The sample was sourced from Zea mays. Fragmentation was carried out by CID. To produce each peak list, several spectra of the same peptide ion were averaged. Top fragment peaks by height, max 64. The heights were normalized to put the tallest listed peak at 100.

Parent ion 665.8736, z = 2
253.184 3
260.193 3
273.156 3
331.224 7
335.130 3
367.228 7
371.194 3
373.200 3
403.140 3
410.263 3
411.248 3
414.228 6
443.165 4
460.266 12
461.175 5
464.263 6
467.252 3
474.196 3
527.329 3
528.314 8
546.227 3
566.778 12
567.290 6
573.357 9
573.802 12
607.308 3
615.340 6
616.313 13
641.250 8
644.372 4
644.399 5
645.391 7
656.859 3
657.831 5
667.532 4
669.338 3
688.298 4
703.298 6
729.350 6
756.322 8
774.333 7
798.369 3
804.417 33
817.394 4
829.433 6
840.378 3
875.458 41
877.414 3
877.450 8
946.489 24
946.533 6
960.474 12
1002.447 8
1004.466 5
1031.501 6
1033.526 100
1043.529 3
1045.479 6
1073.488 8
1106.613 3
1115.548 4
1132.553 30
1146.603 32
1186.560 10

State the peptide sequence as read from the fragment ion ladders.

The precursor sits at m/z 665.8736 with charge 2+, so the neutral mass is 1329.733 Da.

Stepping through the y ions from the C-terminus, beginning from water plus a proton (19.018):
y2 260.193: +241.175 = maybe K + L/I; order not shown
y3 331.224: +71.031 = A
y4 460.266: +129.042 = E
y5 573.357: +113.091 = L/I
y6 644.399: +71.042 = A
y(n) 804.417: +160.018 = maybe C + G; order not shown
y(n) 875.458: +71.041 = A
y(n) 946.489: +71.031 = A
y(n) 1033.526: +87.037 = S
y(n) 1146.603: +113.077 = L/I
Going from the last y ion to the whole peptide (MH+): 184.14 = maybe A + L/I; order not shown

So far the sequence reads [184.14 Da]LSAA[160.018 Da]ALEA[241.175 Da], with masses in place of the unread parts. Read L as L or I.

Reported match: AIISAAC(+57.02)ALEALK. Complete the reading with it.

AI accounts for the 184.14 gap (calc. 184.121).
C(+57.02) accounts for the 160.018 gap (calc. 160.031).
LK accounts for the 241.175 gap (calc. 241.179).
Peptide mass: 1329.733 Da (calculated).

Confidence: almost certain
Peak labels:
260.19,y2
331.22,y3
460.27,y4
573.36,y5
644.40,y6
804.42,y7
875.46,y8
946.49,y9
1033.53,y10
1146.60,y11
573.80,y11 2+
527.33,b6
367.23,b4-H2O
669.34,b7-H2O
656.86,precursor-H2O 2+
474.20,internal C(+57.02)ALE